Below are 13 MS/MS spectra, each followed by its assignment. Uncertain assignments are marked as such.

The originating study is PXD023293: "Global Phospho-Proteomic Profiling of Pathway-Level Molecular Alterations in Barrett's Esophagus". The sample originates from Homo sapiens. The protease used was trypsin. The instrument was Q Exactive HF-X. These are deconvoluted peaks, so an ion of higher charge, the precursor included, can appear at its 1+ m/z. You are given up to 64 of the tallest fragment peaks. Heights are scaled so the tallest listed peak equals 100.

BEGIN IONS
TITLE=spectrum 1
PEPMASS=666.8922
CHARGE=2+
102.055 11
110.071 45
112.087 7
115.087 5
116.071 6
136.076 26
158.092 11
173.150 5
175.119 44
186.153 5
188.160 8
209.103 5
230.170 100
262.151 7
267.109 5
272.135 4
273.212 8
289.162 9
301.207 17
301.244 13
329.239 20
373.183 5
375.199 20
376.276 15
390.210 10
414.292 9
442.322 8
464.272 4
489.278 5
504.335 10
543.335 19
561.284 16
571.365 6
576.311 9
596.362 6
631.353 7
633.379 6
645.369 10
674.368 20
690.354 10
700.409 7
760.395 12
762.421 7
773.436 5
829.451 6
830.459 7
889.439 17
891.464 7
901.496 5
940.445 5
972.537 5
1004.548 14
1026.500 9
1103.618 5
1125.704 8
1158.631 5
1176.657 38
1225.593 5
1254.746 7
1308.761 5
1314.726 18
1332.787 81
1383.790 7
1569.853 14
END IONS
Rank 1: (tmt)-VLEEEQK(tmt)
Conf.: fairly high, 90%
Precursor mass error: -0.3 ppm
Explained intensity: 36%
Source protein: Ubiquinone biosynthesis protein COQ9, mitochondrial (COQ9, O75208)
Organism: Homo sapiens
Explained peaks: 230.170 [tag ion] | 1332.787 [precursor+] | 329.239 [b1+] | 376.276 [y1+] | 1004.548 [y6+] | 301.244 [a1+] | 102.055 [imm E] | 504.335 [y2+] | 442.322 [b2+] | 700.409 [b4+] | 891.464 [y5+] | 762.421 [y4+] | 571.365 [b3+] | 829.451 [b5+] | 633.379 [y3+]

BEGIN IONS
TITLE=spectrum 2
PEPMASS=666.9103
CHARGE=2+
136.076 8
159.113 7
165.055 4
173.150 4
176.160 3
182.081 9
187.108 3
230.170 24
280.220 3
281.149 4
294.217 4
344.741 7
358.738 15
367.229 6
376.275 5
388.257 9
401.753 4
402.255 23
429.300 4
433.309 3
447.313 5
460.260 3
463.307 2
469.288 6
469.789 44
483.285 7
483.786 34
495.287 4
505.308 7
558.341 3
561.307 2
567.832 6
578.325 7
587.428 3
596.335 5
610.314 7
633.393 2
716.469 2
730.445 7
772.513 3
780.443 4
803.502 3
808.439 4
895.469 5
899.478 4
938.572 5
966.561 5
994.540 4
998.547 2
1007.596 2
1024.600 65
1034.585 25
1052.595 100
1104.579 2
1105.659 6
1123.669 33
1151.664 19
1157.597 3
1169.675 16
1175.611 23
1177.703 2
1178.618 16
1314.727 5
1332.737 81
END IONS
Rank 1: (tmt)-TETPIVSK(tmt)
Conf.: fairly high, 90%
Precursor mass error: -0.4 ppm
Explained intensity: 5%
Source protein: Vesicle-associated membrane protein-associated protein B/C (VAPB, O95292)
Organism: Homo sapiens
Explained peaks: 230.170 [tag ion] | 376.275 [y1+] | 772.513 [y5+] | 460.260 [b2+] | 561.307 [b3+] | 463.307 [y2+]

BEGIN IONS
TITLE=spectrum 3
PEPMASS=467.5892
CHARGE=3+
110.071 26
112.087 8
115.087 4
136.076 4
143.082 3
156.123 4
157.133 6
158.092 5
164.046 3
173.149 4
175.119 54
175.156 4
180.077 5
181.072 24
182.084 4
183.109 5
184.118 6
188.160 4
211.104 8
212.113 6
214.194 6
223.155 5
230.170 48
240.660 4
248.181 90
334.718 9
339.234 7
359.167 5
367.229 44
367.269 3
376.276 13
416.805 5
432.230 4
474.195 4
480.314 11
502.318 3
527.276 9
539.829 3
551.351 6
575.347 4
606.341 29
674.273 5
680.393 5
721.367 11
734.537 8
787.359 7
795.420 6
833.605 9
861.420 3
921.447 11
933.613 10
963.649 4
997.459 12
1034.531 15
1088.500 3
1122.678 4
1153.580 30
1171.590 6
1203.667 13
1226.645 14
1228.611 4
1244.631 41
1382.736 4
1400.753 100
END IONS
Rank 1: (tmt)-HLGISNEM(ox)VR
Conf.: medium, 80%
Explained peaks: 1400.753 [precursor+] | 175.119 [y1+] | 230.170 [tag ion] | 367.229 [b1+] | 110.071 [imm H] | 1034.531 [y9+] | 1226.645 [b9+] | 480.314 [b2+] | 921.447 [y8+] | 112.087 [imm R-NH3] | 339.234 [a1+] | 184.118 [b1++] | 158.092 [y1-NH3+] | 240.660 [b2++]

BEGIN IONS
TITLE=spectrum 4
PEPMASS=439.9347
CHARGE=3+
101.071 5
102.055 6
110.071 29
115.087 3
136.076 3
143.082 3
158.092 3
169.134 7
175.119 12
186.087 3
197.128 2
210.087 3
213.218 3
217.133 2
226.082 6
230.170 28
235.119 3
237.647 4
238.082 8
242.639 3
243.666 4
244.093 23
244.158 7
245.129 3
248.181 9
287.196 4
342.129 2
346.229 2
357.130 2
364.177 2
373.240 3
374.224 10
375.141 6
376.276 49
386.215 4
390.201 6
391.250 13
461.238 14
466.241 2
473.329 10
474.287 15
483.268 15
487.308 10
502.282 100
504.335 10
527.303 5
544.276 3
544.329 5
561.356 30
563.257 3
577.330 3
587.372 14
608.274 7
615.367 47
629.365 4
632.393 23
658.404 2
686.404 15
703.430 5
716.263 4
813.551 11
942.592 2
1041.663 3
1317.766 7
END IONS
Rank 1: (tmt)-GSQLAAGQK(tmt)
Conf.: high, 99%
Precursor mass error: +0.4 ppm
Explained intensity: 59%
Source protein: Antigen peptide transporter 2 (TAP2, Q03519)
Organism: Homo sapiens
Explained peaks: 502.282 [b3+] | 376.276 [y1+] | 615.367 [b4+] | 561.356 [y3+] | 230.170 [tag ion] | 632.393 [y4+] | 686.404 [b5+] | 474.287 [a3+] | 587.372 [a4+] | 504.335 [y2+] | 374.224 [b2+] | 487.308 [y2-NH3+] | 244.158 [y2-NH3++] | 703.430 [y5+] | 101.071 [imm Q] | 544.329 [y3-NH3+] | 186.087 [internal GQ] | 143.082 [internal AA] | 115.087 [internal AA-CO] | 158.092 [internal GQ-CO] | 346.229 [a2+]

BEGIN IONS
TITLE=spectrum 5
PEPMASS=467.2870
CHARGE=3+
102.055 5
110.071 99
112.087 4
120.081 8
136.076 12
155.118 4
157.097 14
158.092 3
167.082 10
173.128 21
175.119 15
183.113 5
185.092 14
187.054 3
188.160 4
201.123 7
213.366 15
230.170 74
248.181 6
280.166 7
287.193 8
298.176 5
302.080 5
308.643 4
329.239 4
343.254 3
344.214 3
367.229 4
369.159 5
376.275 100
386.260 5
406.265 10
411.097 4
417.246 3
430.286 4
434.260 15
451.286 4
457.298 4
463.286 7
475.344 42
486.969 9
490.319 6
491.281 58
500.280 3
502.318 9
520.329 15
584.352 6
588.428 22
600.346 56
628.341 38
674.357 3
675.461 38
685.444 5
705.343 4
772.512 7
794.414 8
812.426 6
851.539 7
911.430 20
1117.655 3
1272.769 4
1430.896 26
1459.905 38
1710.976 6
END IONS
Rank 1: (tmt)-GFGHPSLVK(tmt)
Conf.: high, 99%
Precursor mass error: +0.2 ppm
Explained intensity: 70%
Source protein: Kynurenine--oxoglutarate transaminase 3 (KYAT3, Q6YP21)
Organism: Homo sapiens
Explained peaks: 376.275 [y1+] | 110.071 [imm H] | 230.170 [tag ion] | 491.281 [b3+] | 600.346 [a4+] | 475.344 [y2+] | 628.341 [b4+] | 675.461 [y4+] | 588.428 [y3+] | 173.128 [internal SL-CO] | 434.260 [b2+] | 157.097 [internal PS-CO] | 185.092 [internal PS] | 167.082 [internal PS-H2O] | 406.265 [a2+] | 287.193 [b1+] | 120.081 [imm F] | 794.414 [b6-H2O+] | 772.512 [y5+] | 201.123 [internal SL] | 463.286 [a3+] | 280.166 [internal PSL-H2O] | 812.426 [b6+] | 298.176 [internal PSL] | 183.113 [internal SL-H2O]

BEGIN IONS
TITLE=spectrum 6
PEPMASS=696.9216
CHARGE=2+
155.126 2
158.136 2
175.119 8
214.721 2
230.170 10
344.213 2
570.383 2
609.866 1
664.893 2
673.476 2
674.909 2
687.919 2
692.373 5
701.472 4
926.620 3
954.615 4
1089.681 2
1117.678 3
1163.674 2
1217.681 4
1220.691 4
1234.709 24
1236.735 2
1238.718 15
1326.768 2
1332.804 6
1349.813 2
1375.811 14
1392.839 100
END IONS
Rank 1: (tmt)-NK(tmt)PGVYTR
Conf.: fairly high, 90%
Precursor mass error: -0.3 ppm
Explained intensity: 62%
Explained peaks: 1392.839 [precursor+] | 230.170 [tag ion] | 175.119 [y1+] | 692.373 [y6+] | 701.472 [b2+] | 954.615 [b5+] | 1117.678 [b6+] | 926.620 [a5+] | 673.476 [a2+] | 344.213 [b1+] | 687.919 [precursor-H2O++] | 1089.681 [a6+] | 609.866 [b7++]

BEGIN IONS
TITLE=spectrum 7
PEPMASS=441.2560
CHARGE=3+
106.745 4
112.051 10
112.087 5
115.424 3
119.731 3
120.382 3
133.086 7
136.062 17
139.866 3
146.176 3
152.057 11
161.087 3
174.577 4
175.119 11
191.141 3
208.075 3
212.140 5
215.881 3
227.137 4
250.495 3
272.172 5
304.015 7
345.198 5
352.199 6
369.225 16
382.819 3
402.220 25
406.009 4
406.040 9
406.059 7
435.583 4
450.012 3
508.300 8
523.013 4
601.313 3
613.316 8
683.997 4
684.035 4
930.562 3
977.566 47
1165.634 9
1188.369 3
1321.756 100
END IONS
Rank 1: (tmt)-DGPNALRPPR
Conf.: high, 99%
Precursor mass error: -0.3 ppm
Explained intensity: 61%
Source protein: Potassium-transporting ATPase alpha chain 1 (ATP4A, P20648)
Organism: Homo sapiens
Explained peaks: 1321.756 [precursor+] | 977.566 [y9+] | 402.220 [b2+] | 369.225 [y3+] | 175.119 [y1+] | 508.300 [y4-NH3+] | 613.316 [b4+] | 352.199 [y3-NH3+] | 272.172 [y2+] | 345.198 [b1+] | 112.087 [imm R-NH3] | 435.583 [precursor-NH3+++]

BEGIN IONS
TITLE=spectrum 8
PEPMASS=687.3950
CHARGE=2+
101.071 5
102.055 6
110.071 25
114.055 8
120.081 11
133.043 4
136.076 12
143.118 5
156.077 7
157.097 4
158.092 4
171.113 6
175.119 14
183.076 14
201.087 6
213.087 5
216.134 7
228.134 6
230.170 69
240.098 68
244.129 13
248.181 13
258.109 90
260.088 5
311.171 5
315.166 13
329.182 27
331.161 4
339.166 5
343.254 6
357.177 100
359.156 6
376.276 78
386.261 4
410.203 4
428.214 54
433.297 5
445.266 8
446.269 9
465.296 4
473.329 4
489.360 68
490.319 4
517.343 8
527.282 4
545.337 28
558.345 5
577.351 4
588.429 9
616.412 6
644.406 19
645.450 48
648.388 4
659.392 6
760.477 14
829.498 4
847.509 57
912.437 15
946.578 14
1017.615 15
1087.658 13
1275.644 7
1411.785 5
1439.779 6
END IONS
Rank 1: (ac)-ASGVAVSDGVIK(tmt)
Conf.: high, 99%
Precursor mass error: -0.8 ppm
Explained intensity: 74%
Source protein: Cofilin-1 (CFL1, P23528)
Organism: Homo sapiens
Explained peaks: 357.177 [b4+] | 258.109 [b3+] | 376.276 [y1+] | 230.170 [tag ion] | 489.360 [y2+] | 240.098 [b3-H2O+] | 847.509 [y6+] | 428.214 [b5+] | 645.450 [y4+] | 329.182 [a4+] | 1017.615 [y8+] | 183.076 [b2-H2O+] | 760.477 [y5+] | 946.578 [y7+] | 244.129 [internal SGV] | 315.166 [internal SGVA] | 588.429 [y3+] | 114.055 [b1+] | 359.156 [internal VSDG] | 228.134 [internal GVA] | 171.113 [internal VA] | 201.087 [b2+] | 339.166 [b4-H2O+] | 143.118 [internal VA-CO] | 260.088 [internal SDG] | 157.097 [internal GV] | 410.203 [b5-H2O+] | 829.498 [y6-H2O+] | 527.282 [b6+]

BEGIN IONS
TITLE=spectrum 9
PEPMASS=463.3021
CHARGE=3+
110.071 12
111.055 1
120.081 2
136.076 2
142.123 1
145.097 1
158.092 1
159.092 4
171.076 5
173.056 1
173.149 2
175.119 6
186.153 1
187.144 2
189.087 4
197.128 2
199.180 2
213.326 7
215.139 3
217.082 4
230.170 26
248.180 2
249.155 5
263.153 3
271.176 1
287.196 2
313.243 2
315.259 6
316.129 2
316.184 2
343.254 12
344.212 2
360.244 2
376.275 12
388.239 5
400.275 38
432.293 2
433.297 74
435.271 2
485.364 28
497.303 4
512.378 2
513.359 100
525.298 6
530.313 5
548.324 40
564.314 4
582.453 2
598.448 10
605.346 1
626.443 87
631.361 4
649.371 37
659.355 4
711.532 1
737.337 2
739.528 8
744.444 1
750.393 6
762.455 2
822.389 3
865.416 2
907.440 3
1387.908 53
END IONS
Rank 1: (tmt)-IGILITDGK(tmt)
Conf.: high, 98%
Precursor mass error: -0.5 ppm
Explained intensity: 75%
Source protein: Collagen alpha-1(XIV) chain (COL14A1, Q05707)
Organism: Homo sapiens
Explained peaks: 513.359 [b3+] | 626.443 [b4+] | 433.297 [y2+] | 548.324 [y3+] | 400.275 [b2+] | 649.371 [y4+] | 485.364 [a3+] | 230.170 [tag ion] | 376.275 [y1+] | 343.254 [b1+] | 598.448 [a4+] | 739.528 [b5+] | 315.259 [a1+] | 530.313 [y3-H2O+] | 189.087 [internal TD-CO] | 217.082 [internal TD] | 631.361 [y4-H2O+] | 215.139 [internal IT] | 762.455 [y5+] | 316.184 [y4-H2O++] | 187.144 [internal IT-CO] | 197.128 [internal IT-H2O] | 173.056 [internal DG] | 711.532 [a5+] | 744.444 [y5-H2O+]

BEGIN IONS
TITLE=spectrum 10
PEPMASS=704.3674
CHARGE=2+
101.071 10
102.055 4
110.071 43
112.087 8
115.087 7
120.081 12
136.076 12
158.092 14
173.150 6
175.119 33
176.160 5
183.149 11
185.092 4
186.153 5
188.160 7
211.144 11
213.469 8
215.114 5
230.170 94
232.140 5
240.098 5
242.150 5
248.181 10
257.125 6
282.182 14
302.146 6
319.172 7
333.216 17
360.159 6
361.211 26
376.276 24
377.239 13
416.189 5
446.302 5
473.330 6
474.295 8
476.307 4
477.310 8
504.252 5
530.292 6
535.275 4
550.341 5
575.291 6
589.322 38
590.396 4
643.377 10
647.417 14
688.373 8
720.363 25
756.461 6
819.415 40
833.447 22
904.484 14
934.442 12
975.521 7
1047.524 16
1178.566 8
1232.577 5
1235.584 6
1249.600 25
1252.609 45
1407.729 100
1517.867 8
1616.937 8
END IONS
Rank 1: (tmt)-MIDMLAANSGR
Conf.: high, 99%
Precursor mass error: -0.7 ppm
Explained intensity: 58%
Source protein: Probable ATP-dependent RNA helicase DDX46 (DDX46, Q7L014)
Organism: Homo sapiens
Explained peaks: 1407.729 [precursor+] | 230.170 [tag ion] | 819.415 [y8+] | 589.322 [b3+] | 175.119 [y1+] | 361.211 [b1+] | 720.363 [b4+] | 833.447 [b5+] | 333.216 [a1+] | 1047.524 [y10+] | 158.092 [y1-NH3+] | 904.484 [b6+] | 934.442 [y9+] | 112.087 [imm R-NH3] | 474.295 [b2+] | 688.373 [y7+] | 975.521 [b7+] | 319.172 [y3+] | 360.159 [internal IDM] | 575.291 [y6+] | 302.146 [y3-NH3+] | 257.125 [internal AAN] | 446.302 [a2+] | 416.189 [y4-NH3+] | 232.140 [y2+] | 215.114 [y2-NH3+] | 504.252 [y5+]

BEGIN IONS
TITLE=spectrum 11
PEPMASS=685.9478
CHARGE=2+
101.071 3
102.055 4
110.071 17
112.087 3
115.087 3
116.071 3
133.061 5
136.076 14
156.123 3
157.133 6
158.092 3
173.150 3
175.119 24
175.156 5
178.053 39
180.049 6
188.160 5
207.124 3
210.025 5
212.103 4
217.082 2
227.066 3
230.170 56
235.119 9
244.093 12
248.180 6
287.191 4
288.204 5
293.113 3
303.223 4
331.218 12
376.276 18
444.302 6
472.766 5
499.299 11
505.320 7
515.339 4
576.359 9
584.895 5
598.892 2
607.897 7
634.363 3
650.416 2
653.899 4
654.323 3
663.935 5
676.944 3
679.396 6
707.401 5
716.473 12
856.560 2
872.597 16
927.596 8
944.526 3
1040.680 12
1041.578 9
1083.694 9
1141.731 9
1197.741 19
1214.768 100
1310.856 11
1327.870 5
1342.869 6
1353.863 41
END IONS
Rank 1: (tmt)-TLAK(tmt)PNIR
Conf.: high, 99%
Precursor mass error: -0.0 ppm
Explained intensity: 28%
Source protein: Trifunctional enzyme subunit beta, mitochondrial (HADHB, P55084)
Organism: Homo sapiens
Explained peaks: 230.170 [tag ion] | 175.119 [y1+] | 872.597 [b4+] | 1040.680 [y7+] | 331.218 [b1+] | 499.299 [y4+] | 1083.694 [b6+] | 927.596 [y6+] | 444.302 [b2+] | 288.204 [y2+] | 303.223 [a1+] | 515.339 [b3+] | 676.944 [precursor-H2O++] | 158.092 [y1-NH3+] | 112.087 [imm R-NH3] | 856.560 [y5+] | 598.892 [b7++]

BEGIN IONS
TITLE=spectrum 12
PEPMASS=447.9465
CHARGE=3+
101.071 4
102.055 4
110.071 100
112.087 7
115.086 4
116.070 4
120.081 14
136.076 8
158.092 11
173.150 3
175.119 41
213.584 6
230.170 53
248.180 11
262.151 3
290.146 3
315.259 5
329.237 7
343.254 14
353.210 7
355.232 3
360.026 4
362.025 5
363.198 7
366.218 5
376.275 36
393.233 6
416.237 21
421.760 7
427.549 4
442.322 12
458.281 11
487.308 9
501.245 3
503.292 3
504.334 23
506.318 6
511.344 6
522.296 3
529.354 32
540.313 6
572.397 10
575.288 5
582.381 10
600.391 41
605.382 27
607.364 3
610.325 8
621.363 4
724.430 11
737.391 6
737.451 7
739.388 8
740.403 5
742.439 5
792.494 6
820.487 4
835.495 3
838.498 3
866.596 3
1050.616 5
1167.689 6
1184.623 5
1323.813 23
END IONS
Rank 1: (tmt)-IVSAHTQK(tmt)
Conf.: high, 99%
Precursor mass error: -0.4 ppm
Explained intensity: 57%
Source protein: Translation factor GUF1, mitochondrial (GUF1, Q8N442)
Organism: Homo sapiens
Explained peaks: 110.071 [imm H] | 230.170 [tag ion] | 600.391 [b4+] | 376.275 [y1+] | 529.354 [b3+] | 605.382 [y3+] | 504.334 [y2+] | 343.254 [b1+] | 442.322 [b2+] | 724.430 [y4-H2O+] | 582.381 [b4-H2O+] | 572.397 [a4+] | 487.308 [y2-NH3+] | 737.451 [b5+] | 511.344 [b3-H2O+] | 315.259 [a1+] | 742.439 [y4+] | 101.071 [imm Q] | 820.487 [b6-H2O+] | 838.498 [b6+]

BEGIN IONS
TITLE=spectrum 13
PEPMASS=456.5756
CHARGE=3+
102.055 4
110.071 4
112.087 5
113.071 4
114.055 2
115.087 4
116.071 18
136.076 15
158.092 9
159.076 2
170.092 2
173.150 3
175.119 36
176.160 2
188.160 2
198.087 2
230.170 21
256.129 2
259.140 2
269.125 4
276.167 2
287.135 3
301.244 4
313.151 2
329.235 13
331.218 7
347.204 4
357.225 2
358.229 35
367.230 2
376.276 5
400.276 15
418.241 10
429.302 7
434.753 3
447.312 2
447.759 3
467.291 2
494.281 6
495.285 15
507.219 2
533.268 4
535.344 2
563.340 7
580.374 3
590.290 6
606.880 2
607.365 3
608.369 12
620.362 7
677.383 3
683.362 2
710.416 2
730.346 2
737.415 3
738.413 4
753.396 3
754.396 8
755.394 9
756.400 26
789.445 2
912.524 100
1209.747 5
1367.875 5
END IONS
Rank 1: (tmt)-VAYGGTGDAATR
Conf.: high, 99%
Precursor mass error: +0.4 ppm
Explained intensity: 34%
Source protein: Aldehyde dehydrogenase, dimeric NADP-preferring (ALDH3A1, P30838)
Organism: Homo sapiens
Explained peaks: 175.119 [y1+] | 230.170 [tag ion] | 136.076 [imm Y] | 400.276 [b2+] | 329.235 [b1+] | 418.241 [y4+] | 158.092 [y1-NH3+] | 563.340 [b3+] | 620.362 [b4+] | 590.290 [y6+] | 112.087 [imm R-NH3] | 347.204 [y3+] | 533.268 [y5+] | 301.244 [a1+] | 677.383 [b5+] | 287.135 [y6-NH3++] | 730.346 [y8-H2O+] | 535.344 [a3+] | 276.167 [y2+] | 259.140 [y2-NH3+]